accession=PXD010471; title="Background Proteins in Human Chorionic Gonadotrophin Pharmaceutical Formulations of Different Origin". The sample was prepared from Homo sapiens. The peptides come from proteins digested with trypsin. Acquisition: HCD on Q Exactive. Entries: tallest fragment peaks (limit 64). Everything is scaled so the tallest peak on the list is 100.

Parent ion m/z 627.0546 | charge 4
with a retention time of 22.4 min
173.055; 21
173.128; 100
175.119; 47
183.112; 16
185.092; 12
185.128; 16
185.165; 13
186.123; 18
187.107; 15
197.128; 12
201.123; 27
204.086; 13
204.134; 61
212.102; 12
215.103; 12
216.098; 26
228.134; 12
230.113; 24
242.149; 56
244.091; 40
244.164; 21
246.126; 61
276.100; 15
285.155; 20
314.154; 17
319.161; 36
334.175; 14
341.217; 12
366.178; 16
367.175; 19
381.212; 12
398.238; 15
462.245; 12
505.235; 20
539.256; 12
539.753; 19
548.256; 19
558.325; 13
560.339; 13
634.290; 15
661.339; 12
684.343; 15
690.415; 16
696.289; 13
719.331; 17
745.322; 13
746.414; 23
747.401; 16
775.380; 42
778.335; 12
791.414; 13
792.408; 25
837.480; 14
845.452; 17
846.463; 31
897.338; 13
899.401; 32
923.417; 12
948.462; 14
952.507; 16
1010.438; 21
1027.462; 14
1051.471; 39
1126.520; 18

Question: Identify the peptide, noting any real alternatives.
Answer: KTQTVCNFTDGALVQHQEWDGK
How sure: almost certain, 99%

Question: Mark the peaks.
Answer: 186.12 (y(2)-H2O) | 187.11 (y(2)-NH3) | 204.13 (y(2)) | 242.15 (internal GAL) | 244.09 (internal DGA) | 319.16 (y(3)) | 341.22 (internal LVQ) | 505.24 (y(4)) | 558.33 (b(5)) | 634.29 (y(5)) | 661.34 (b(6)) | 684.34 (y(12)²⁺) | 745.32 (y(6)-NH3) | 775.38 (b(7)) | 899.40 (y(7)) | 1010.44 (y(8)-NH3) | 1027.46 (y(8)) | 1126.52 (y(9))

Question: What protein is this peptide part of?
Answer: Fatty acid-binding protein 5 (FABP5, Q01469), residues 82 to 103.